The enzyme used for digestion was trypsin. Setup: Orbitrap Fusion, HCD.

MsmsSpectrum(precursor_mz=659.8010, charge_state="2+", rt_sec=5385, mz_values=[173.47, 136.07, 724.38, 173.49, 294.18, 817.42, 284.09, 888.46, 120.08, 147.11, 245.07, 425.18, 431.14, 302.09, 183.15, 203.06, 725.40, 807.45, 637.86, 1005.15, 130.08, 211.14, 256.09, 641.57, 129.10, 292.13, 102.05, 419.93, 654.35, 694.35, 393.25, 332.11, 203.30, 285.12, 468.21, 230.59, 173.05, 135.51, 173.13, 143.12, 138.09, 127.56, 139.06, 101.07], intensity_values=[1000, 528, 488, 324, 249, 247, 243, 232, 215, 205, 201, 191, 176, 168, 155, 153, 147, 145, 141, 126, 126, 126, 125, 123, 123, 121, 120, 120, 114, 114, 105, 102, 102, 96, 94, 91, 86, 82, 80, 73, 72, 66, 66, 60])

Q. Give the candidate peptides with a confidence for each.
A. {"[Acetyl]-GSDEAYNFVFK": "99%"}

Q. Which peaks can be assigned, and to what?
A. 147.11 = y1, 294.18 = y2, 393.25 = y3, 654.35 = y5, 817.42 = y6, 888.46 = y7, 302.09 = b3, 431.14 = b4, 129.10 = y1-18, 130.08 = y1-17, 284.09 = b3-18, 425.18 = internal-YNF, 102.05 = E immonium, 120.08 = F immonium, 136.07 = Y immonium

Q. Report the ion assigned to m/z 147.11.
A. At m/z 147.11 the ion is y1, which denotes the last residue (K), charge 1+.

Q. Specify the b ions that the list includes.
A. b3 and b4.